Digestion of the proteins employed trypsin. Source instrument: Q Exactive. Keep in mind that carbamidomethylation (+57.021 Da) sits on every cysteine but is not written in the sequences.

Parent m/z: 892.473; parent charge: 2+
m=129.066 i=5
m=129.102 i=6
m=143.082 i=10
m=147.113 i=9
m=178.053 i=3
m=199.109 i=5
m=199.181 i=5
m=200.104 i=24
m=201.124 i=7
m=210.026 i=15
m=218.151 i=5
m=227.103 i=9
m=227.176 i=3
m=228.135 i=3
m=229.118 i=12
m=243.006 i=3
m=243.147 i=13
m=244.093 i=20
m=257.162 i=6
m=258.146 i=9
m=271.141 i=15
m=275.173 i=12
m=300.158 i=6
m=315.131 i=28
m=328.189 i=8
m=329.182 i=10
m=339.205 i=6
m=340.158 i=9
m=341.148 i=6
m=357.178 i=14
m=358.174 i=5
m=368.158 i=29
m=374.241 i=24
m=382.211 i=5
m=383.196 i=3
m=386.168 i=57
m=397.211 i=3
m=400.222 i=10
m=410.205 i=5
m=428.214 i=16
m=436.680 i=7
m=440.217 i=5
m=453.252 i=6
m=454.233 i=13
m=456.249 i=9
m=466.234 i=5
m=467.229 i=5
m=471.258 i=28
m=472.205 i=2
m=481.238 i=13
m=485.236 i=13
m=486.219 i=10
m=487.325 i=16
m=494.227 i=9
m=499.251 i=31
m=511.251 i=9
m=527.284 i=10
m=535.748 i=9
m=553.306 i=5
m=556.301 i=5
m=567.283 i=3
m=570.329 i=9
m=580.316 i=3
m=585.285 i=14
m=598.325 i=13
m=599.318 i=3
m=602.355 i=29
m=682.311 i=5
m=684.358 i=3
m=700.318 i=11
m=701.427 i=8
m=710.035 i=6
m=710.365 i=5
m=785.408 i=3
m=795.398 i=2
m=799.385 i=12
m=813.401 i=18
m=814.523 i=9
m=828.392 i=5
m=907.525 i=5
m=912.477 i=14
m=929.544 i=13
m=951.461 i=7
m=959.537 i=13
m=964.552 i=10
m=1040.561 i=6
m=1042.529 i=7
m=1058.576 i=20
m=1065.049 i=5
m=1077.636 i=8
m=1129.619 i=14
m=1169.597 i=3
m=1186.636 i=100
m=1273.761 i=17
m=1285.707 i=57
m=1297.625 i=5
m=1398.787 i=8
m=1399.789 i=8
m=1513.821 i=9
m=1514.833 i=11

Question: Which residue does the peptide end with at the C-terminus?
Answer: Lysine (K).

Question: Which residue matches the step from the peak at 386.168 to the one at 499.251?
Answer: The gap is 113.083, which matches leucine or isoleucine (L/I), residue mass 113.084.

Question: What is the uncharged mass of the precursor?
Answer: A neutral mass of 1782.931 Da follows from (m/z − 1.00728) × 2.

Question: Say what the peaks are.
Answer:
147.11 y1
275.17 y2
374.24 y3
487.33 y4
602.36 y5
701.43 y6
929.54 y8
1058.58 y9
1129.62 y10
1186.64 y11
1285.71 y12
1398.79 y13
1513.82 y14
143.08 b2
200.10 b3
271.14 b4
386.17 b5
499.25 b6
598.33 b7
1297.63 b14
129.10 y1-H2O
257.16 y2-H2O
258.15 y2-NH3
1040.56 y9-H2O
556.30 y10-H2O^2
1169.60 y11-NH3
368.16 b5-H2O
481.24 b6-H2O
580.32 b7-H2O
243.15 a4
358.17 a5
471.26 a6
570.33 a7
129.07 int AG
201.12 int DI-CO
228.14 int VQ
229.12 int DI
244.09 int GAD
300.16 int ADI
315.13 int AGAD
328.19 int DIV
357.18 int GADI
456.25 int DIVQ
1399.79 y13 13C
1514.83 y14 13C

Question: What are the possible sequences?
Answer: {"AAGADIVGAEDLVDIVQK": "99%"}

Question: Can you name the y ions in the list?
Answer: y1, y2, y3, y4, y5, y6, y8, y9, y10, y11, y12, y13 and y14.

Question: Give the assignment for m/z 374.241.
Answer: Peak at m/z 374.241, assigned y3: the last 3 residues (VQK), charge 1+.

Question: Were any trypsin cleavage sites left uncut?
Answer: No site was missed.

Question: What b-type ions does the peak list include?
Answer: b2, b3, b4, b5, b6, b7 and b14.